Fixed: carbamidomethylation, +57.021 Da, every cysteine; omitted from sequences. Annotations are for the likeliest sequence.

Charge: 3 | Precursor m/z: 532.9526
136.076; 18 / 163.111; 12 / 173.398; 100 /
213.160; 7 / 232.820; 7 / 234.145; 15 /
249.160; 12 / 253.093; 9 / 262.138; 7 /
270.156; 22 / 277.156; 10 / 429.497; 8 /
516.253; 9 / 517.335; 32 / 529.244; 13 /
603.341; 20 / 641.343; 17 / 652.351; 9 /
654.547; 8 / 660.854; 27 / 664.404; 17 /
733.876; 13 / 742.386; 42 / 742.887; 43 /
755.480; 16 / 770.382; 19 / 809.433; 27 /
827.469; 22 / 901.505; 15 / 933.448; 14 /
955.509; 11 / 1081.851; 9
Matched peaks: 136.076: Y immonium, 234.145: y2, 249.160: a2, 253.093: internal-N(+0.98)H, 277.156: b2, 517.335: y5, 529.244: b4, 603.341: y10(2+), 660.854: y11(2+), 664.404: y6, 733.876: y12-NH3(2+), 742.386: y12(2+), 742.887: y12(2+) iso1, 770.382: b6, 827.469: y7, 933.448: b7
First choice: LYN(+0.98)HLQYFGLLSK, very likely / LYNHLQ(+0.98)YFGLLSK, long shot
Modified residues: deamidation on N3 | Elemental formula: C77H113N17O20 | Monoisotopic mass: 1595.8348 Da | Share of listed intensity explained: 53% | Cleavages seen: 8 of 12 | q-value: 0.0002 | Source protein: Formate hydrogenlyase subunit 5 (hycE, A0A0D8FQX4) | Residues: 250-262 | Organism: Ferrimicrobium acidiphilum | Precursor neutral mass: 1595.836 Da

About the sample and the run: The sample material stems from Ferrimicrobium acidiphilum DSM 19497. Recorded for this sample: run type: fraction series; strain: DSM 19497; material: cells; fraction: basic reverse phase fraction 05. The proteins had been digested by trypsin. Spectra were recorded on Orbitrap Fusion using HCD fragmentation.